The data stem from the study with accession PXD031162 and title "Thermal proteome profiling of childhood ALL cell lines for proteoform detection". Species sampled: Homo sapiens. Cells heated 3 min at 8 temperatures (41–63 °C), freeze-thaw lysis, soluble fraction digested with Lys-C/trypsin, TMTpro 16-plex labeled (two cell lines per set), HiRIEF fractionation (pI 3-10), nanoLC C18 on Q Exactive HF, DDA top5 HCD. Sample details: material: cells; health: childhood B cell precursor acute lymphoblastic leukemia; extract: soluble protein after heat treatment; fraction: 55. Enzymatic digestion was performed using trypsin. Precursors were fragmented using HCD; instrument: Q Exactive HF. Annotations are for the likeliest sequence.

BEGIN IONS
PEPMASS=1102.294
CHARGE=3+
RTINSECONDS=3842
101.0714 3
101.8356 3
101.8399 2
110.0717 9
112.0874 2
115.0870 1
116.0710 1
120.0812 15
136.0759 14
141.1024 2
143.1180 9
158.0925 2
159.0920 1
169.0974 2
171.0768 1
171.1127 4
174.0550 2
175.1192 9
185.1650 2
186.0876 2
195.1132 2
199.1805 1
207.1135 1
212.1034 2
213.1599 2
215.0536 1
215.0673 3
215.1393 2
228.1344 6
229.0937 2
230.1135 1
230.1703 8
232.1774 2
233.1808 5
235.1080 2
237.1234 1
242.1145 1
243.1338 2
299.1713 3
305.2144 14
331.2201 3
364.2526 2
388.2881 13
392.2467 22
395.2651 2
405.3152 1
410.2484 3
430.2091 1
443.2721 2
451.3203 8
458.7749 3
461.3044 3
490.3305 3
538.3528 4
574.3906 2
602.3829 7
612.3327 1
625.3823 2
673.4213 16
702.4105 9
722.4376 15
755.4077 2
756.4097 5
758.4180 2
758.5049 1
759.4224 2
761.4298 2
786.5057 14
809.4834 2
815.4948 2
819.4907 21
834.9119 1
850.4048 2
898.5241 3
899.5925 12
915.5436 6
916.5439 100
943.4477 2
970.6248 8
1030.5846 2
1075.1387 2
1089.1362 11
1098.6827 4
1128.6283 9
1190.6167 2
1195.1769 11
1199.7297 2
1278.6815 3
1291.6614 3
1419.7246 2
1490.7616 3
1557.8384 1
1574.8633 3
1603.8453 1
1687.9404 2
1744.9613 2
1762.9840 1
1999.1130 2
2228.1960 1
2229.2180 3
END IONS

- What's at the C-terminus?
  Lysine, symbol K.

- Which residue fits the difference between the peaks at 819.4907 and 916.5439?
  A residue mass of 97.0528, that of proline (P), matches the observed gap of 97.0532.

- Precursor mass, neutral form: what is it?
  The expression (m/z − 1.00728) × 3 evaluates to 3303.860 Da.

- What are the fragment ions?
    451.32 y(1) +K[+304.2071]
  538.35 y(2) +S
  625.38 y(3) +S
  722.44 y(4) +P
  819.49 y(5) +P
  410.25 y(5)²⁺
  916.54 y(6) +P
  458.77 y(6)²⁺
  1128.63 y(8) +PD
  809.48 y(10)²⁺ +GK[+304.2071]
  392.25 b(1) +[+304.2071]-S
  602.38 b(3) +PL
  673.42 b(4) +A
  786.51 b(5) +L
  899.59 b(6) +L
  970.62 b(7) +A
  1098.68 b(8) +Q
  1199.73 b(9) +T
  1574.86 b(12) +C[+57.0215]SQ
  1687.94 b(13) +I
  1744.96 b(14) +G
  1089.14 b(15)²⁺ +K[+304.2071]
  1195.18 b(17)²⁺ +PD
  1557.84 b(12)-NH3
  364.25 a(1)
  461.30 a(2)
  574.39 a(3)
  143.12 internal IG-CO
  171.11 internal IG
  195.11 internal PP
  212.10 internal QT-H2O
  230.11 internal QT
  299.17 internal QIG
  395.27 internal PLAL
  490.33 internal GK[+304.2071]
  702.41 internal GK[+304.2071]PD
  101.07 immonium Q
  305.21 intact tag

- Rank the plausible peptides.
  [+304.2071]-SPLALLAQTC[+57.0215]SQIGK[+304.2071]PDPPPSSK[+304.2071] - 99%

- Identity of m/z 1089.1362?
  The m/z 1089.1362 peak is b(15)²⁺, meaning the first 15 residues (SPLALLAQTCSQIGK), charge 2+.

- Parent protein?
  Zinc finger protein 703 (ZNF703, Q9H7S9), residues 87 to 109.

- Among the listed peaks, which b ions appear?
  b1, b3, b4, b5, b6, b7, b8, b9, b12, b13, b14, b15 and b17.

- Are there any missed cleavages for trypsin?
  It has none.